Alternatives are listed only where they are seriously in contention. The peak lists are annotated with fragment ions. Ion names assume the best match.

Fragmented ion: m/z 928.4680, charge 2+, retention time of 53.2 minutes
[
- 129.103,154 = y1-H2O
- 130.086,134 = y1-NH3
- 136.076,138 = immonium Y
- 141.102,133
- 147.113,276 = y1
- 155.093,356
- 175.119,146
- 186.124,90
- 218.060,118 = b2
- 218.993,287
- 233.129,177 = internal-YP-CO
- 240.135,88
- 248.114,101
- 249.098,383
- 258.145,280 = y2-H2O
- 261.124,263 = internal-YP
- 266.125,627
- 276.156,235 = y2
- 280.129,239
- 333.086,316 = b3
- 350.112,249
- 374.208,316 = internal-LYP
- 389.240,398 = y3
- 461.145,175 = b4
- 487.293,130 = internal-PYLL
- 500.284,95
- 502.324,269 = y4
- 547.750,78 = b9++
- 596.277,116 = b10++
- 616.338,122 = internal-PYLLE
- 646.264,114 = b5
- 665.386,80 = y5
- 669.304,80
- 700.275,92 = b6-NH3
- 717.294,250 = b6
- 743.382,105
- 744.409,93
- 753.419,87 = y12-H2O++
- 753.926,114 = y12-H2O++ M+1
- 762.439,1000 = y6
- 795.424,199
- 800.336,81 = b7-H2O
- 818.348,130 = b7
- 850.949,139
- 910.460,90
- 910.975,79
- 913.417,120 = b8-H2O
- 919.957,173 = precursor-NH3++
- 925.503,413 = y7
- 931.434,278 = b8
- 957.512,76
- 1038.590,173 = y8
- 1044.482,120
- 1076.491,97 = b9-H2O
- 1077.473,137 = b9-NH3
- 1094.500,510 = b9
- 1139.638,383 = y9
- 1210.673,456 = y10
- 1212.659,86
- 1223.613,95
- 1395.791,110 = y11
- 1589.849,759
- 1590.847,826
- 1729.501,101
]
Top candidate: C(+57.02)GDQK(+57.02)ATLYPYLLEK (confidence 90%)
Modifications: carbamidomethylation on C1 and carbamidomethylation on K5; Molecular formula: C83H130N20O26S; Calculated monoisotopic mass: 1854.9186 Da; Mass error: +1.5 ppm; Explained intensity: 60%; Bonds covered: 13 of 14; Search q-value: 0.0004; Protein's organism: Drosophila melanogaster; Precursor neutral mass: 1854.921 Da

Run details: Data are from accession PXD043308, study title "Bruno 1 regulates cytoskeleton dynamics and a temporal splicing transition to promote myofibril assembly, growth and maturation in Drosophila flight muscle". Derived from Drosophila melanogaster. Recorded for this sample: material: flight muscle. The protease used was trypsin. The measurements used Q Exactive HF as the mass spectrometer and HCD for fragmentation.